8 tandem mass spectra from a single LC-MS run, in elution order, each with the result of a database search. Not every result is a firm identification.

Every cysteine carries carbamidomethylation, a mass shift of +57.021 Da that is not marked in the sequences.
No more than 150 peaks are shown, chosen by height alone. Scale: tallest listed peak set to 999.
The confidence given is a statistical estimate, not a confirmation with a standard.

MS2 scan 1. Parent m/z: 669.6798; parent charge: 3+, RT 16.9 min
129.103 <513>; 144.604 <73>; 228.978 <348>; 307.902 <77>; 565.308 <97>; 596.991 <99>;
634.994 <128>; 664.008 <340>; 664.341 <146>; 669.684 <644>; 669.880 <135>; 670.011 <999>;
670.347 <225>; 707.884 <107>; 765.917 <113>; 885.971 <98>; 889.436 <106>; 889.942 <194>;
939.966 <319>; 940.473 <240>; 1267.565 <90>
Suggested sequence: unidentified

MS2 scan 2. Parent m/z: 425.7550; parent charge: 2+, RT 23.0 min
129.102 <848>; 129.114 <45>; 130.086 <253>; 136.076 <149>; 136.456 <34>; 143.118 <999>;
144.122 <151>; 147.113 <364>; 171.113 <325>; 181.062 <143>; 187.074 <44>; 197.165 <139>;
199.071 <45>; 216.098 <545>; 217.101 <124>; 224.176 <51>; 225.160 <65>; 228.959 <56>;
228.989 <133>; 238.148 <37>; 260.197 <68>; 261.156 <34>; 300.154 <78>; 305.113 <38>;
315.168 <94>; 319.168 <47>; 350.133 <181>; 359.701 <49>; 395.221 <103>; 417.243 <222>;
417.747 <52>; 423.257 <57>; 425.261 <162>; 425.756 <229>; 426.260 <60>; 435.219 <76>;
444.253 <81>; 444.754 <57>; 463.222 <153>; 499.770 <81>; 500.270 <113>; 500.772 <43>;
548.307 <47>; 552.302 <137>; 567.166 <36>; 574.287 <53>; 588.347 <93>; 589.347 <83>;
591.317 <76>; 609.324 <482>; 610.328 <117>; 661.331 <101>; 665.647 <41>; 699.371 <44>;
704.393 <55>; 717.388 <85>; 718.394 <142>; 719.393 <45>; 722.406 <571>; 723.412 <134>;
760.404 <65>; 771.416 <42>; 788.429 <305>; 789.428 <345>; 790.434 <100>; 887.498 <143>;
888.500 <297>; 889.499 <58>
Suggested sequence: KLGEYLK
Estimated probability: 95%
Labelled peaks: 129.102 [y1-H2O], 130.086 [y1-NH3], 136.076 [imm. Y], 147.113 [y1], 224.176 [b2-H2O], 225.160 [b2-NH3], 260.197 [y2], 300.154 [int(LGE)], 350.133 [int(GEY)], 417.243 [prec-NH3^2], 417.747 [prec-NH3^2+i], 423.257 [y3], 425.756 [prec^2], 426.260 [prec^2+i], 552.302 [y4], 574.287 [b5-NH3], 591.317 [b5], 609.324 [y5], 610.328 [y5+i], 704.393 [b6], 722.406 [y6], 723.412 [y6+i]
Probably co-isolated: AVSQVAELRGDK, charge 3, m/z 424.90; its peaks: 171.113 [b2], 588.347 [y5], 717.388 [y6], 788.429 [y7], 887.498 [y8]

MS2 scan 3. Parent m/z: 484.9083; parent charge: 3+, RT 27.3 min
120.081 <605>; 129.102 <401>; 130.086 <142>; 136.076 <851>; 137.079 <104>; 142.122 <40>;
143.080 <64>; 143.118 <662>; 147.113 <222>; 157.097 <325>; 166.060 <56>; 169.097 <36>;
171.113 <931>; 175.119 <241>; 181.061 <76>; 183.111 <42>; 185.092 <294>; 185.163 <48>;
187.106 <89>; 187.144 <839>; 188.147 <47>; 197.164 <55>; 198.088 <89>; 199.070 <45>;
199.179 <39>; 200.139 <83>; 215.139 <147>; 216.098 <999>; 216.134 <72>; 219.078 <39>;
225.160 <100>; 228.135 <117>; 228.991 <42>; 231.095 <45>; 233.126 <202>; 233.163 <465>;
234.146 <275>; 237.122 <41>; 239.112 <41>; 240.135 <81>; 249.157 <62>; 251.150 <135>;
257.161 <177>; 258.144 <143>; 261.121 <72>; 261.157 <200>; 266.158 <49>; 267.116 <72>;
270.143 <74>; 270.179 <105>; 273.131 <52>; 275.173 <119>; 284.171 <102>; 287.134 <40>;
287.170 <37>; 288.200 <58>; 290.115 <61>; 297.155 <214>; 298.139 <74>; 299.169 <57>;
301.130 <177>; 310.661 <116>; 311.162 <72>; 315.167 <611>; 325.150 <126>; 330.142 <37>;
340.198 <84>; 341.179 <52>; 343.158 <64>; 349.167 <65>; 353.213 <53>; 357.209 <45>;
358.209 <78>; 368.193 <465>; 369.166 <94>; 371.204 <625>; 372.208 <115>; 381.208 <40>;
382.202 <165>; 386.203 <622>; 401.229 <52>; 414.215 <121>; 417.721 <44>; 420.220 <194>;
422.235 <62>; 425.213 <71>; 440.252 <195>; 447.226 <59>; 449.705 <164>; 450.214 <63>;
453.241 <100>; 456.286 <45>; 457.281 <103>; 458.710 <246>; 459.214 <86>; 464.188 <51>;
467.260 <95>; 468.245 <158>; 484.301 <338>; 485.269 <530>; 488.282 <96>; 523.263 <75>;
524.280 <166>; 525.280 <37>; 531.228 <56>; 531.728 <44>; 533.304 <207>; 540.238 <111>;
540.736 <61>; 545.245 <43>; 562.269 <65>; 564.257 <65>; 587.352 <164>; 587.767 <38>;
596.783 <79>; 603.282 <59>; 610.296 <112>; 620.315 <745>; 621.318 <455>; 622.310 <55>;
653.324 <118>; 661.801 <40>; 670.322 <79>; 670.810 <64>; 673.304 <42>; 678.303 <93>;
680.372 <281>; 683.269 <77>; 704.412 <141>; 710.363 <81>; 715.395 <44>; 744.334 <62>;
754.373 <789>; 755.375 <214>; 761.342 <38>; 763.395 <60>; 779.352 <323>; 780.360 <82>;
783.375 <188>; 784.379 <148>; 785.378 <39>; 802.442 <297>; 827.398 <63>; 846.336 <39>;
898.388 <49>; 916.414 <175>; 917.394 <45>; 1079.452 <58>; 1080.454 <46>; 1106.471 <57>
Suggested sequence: LHMYQAVYYHK
Estimated probability: 50%
Labelled peaks: 129.102 [y1-H2O], 130.086 [y1-NH3], 136.076 [imm. Y], 137.079 [imm. Y+i], 147.113 [y1], 251.150 [b2], 273.131 [b4^2], 284.171 [y2], 447.226 [y3], 545.245 [b4], 610.296 [y4], 661.801 [y10-NH3^2], 670.322 [y10^2], 673.304 [b5]
Probably co-isolated: AAM[Oxidation]FLTGSR, charge 2, m/z 485.24; its peaks: 143.080 [b2], 175.119 [y1], 290.115 [b3], 420.220 [y4], 533.304 [y5], 680.372 [y6]

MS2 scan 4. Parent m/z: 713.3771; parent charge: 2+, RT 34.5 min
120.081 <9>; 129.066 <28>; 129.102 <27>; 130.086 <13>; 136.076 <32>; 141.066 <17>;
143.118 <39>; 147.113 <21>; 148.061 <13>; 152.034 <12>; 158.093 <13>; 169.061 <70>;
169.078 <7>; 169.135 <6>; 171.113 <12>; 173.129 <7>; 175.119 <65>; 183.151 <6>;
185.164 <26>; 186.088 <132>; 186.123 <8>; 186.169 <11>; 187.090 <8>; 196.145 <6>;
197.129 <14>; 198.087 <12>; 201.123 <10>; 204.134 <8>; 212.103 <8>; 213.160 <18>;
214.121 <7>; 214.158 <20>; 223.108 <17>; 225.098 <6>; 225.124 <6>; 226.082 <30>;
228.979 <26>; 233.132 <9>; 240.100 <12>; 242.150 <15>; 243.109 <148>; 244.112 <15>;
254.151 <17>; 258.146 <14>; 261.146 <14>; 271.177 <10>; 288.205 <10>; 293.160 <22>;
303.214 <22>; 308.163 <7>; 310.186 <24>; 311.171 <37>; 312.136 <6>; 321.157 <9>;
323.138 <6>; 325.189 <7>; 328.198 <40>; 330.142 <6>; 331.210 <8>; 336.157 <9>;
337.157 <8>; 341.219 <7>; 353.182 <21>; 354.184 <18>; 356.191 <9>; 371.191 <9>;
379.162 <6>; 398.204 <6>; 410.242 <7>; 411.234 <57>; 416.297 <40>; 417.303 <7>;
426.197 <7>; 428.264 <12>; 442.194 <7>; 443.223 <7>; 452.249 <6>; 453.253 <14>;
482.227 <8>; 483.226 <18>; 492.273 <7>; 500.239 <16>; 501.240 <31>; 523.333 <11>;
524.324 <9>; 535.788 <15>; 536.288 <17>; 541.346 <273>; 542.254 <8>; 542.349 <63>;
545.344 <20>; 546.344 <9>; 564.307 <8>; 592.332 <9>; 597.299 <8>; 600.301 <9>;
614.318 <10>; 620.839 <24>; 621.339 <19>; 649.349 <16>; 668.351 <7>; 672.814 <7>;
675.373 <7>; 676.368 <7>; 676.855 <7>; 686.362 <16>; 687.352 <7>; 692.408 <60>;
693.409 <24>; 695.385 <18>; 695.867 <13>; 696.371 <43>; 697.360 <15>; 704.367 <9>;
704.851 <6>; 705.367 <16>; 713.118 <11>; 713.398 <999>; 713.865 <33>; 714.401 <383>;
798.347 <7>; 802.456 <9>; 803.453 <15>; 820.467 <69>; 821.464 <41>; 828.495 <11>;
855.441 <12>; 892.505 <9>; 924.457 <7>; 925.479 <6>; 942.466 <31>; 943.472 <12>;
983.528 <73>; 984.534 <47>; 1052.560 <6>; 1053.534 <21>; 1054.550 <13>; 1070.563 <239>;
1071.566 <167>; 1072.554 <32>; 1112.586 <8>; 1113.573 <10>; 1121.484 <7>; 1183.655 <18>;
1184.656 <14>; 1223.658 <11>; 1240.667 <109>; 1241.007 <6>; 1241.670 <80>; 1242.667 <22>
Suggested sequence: QLYEEAFNKKR
Estimated probability: 75%
Labelled peaks: 120.081 [imm. F], 136.076 [imm. Y], 158.093 [y1-NH3], 175.119 [y1], 214.158 [a2], 225.124 [b2-NH3], 242.150 [b2], 303.214 [y2], 649.349 [y10^2], 704.367 [prec-H2O^2], 892.505 [y7]

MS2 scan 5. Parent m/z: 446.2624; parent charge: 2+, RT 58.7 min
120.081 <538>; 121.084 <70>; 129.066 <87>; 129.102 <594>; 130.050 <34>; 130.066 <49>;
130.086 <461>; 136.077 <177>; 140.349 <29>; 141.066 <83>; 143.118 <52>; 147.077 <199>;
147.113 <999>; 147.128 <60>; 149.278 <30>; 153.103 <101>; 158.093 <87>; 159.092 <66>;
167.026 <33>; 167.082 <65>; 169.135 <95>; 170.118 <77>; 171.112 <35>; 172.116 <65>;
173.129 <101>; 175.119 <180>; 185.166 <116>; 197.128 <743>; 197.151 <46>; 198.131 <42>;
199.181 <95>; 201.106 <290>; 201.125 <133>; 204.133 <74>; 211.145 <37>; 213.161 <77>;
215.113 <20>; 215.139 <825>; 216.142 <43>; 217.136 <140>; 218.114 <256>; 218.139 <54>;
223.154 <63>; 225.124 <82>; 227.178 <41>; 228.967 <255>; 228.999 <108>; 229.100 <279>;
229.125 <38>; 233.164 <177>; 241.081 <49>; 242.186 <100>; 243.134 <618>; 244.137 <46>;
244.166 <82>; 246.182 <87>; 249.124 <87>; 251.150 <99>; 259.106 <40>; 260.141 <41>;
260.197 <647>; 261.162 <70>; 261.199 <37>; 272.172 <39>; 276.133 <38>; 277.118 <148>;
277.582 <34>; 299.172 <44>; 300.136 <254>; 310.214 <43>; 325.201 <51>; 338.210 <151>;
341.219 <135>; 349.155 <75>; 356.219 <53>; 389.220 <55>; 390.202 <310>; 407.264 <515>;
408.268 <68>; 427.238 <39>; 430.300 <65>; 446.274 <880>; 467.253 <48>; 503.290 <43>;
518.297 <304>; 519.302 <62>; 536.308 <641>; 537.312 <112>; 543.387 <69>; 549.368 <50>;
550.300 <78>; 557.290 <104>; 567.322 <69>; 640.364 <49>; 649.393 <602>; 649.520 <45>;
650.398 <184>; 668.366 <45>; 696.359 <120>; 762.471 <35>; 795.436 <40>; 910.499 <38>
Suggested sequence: ELFLELK
Estimated probability: 80%
Labelled peaks: 120.081 [imm. F], 121.084 [imm. F+i], 129.102 [y1-H2O], 130.086 [y1-NH3], 147.113 [y1], 215.139 [a2], 216.142 [a2+i], 225.124 [b2-H2O], 242.186 [y2-H2O], 243.134 [b2], 244.137 [b2+i], 260.197 [y2], 261.199 [y2+i], 325.201 [y5^2], 338.210 [int(LEL-H2O)], 356.219 [int(LEL)], 390.202 [b3], 503.290 [b4], 649.393 [y5], 650.398 [y5+i], 762.471 [y6]

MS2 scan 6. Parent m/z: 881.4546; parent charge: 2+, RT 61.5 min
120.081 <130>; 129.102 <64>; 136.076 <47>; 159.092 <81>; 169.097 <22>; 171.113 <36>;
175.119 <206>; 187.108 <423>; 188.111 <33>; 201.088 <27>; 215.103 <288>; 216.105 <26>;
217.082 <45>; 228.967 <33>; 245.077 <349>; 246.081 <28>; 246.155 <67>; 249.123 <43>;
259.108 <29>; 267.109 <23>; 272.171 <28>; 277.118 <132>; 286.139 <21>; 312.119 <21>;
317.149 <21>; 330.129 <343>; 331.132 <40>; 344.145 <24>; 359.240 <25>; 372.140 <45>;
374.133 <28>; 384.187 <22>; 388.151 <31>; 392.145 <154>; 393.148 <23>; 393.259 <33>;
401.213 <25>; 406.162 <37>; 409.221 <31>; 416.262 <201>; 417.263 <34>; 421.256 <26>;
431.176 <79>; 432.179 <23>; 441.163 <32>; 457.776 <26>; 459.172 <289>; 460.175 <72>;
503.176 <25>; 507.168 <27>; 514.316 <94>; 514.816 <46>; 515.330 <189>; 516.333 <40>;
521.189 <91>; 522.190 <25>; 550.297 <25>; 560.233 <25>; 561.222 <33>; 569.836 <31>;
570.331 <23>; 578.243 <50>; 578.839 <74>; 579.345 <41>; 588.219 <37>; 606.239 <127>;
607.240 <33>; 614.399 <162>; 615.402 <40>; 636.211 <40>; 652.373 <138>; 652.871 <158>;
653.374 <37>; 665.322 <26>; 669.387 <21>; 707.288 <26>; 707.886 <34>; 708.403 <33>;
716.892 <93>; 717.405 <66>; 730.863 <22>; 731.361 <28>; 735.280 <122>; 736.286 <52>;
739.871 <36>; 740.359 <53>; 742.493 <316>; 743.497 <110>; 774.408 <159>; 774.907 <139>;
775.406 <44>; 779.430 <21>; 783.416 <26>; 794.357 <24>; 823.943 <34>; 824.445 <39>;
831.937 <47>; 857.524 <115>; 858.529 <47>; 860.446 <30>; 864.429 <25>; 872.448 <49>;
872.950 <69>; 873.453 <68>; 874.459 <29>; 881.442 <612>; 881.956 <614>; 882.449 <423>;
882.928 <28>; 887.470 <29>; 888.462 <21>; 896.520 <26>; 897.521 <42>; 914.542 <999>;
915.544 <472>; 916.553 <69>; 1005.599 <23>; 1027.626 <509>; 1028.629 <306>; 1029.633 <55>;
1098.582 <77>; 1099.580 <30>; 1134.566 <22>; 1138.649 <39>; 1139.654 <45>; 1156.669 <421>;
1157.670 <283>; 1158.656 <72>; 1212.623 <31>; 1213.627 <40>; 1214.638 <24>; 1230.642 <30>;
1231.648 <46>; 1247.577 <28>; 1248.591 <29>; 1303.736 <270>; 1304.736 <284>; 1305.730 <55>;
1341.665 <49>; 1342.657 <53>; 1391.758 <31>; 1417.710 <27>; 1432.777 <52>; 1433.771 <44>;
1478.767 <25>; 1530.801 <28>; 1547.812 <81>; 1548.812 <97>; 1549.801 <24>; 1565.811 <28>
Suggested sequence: no reliable match

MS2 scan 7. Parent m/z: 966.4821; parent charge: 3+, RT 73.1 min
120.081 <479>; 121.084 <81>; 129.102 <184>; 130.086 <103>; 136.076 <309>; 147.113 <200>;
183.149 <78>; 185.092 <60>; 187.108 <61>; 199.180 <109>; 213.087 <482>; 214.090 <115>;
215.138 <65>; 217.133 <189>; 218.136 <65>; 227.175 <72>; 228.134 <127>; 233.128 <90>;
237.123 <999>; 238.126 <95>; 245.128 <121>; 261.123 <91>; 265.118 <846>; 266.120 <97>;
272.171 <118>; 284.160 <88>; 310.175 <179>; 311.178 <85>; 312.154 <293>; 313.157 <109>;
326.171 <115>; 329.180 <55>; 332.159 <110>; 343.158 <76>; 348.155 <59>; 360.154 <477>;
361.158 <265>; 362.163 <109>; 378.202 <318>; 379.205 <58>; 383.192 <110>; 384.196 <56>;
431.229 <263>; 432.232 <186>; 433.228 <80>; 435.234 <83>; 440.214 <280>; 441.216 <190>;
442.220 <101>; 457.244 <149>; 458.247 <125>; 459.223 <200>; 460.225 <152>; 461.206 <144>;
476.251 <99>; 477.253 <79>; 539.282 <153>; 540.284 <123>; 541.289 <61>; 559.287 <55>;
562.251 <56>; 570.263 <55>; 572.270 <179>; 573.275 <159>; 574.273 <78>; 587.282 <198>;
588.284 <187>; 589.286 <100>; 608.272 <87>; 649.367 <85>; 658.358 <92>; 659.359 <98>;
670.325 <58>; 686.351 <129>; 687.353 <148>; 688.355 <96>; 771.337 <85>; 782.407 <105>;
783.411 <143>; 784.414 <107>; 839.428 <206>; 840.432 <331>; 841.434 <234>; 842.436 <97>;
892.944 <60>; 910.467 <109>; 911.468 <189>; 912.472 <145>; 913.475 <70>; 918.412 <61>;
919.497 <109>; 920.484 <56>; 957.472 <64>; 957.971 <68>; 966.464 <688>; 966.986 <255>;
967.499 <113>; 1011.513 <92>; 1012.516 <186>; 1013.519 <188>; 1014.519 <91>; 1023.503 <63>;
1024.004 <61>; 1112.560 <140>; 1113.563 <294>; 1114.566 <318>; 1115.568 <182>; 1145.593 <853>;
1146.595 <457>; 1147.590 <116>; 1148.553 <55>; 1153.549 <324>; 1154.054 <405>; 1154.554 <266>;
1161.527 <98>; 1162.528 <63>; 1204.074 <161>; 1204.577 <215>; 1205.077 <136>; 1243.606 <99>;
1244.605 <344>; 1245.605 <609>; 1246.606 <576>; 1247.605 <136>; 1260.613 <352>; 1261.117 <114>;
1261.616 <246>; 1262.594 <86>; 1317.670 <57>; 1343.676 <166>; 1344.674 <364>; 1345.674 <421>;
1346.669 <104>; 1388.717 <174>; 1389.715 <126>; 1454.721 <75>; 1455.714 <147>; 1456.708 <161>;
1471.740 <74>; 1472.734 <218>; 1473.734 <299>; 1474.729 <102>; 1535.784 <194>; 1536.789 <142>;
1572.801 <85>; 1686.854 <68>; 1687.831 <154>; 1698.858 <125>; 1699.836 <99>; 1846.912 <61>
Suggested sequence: TYIITPYAEFIFKDPEGNVTYYPR
Estimated probability: 80%
Labelled peaks: 120.081 [imm. F], 121.084 [imm. F+i], 136.076 [imm. Y], 237.123 [a2], 238.126 [a2+i], 265.118 [b2], 266.120 [b2+i], 272.171 [y2], 332.159 [int(PYA)], 348.155 [int(AEF)], 378.202 [b3], 379.205 [b3+i], 435.234 [y3], 608.272 [int(PYAEF)], 1023.503 [y17^2], 1024.004 [y17^2+i], 1153.549 [y19^2], 1154.054 [y19^2+i], 1154.554 [y19^2+2i], 1204.074 [y20^2], 1204.577 [y20^2+i], 1205.077 [y20^2+2i], 1260.613 [y21^2], 1261.117 [y21^2+i], 1261.616 [y21^2+2i], 1698.858 [y14]
Probably co-isolated: FPDVQVMTTAGPIDFYK, charge 2, m/z 964.98; its peaks: 147.113 [y1], 245.128 [b2], 310.175 [y2], 360.154 [b3], 457.244 [y3], 459.223 [b4], 572.270 [y4], 587.282 [b5], 686.351 [b6], 782.407 [y6], 839.428 [y7], 910.467 [y8], 1011.513 [y9], 1112.560 [y10], 1243.606 [y11]

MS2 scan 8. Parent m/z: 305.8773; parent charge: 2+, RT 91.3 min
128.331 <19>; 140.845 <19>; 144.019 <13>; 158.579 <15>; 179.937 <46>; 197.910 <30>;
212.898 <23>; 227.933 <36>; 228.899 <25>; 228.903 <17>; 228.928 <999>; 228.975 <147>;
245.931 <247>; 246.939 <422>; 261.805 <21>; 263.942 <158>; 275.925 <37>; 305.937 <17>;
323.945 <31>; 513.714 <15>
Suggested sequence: no reliable match

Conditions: Sample conditions: organism: Metallosphaera javensis; material: whole cells; treatment: none (host monoculture). Protein digestion was performed with trypsin. Fragmentation was carried out by HCD, with Orbitrap Exploris 480 as the instrument.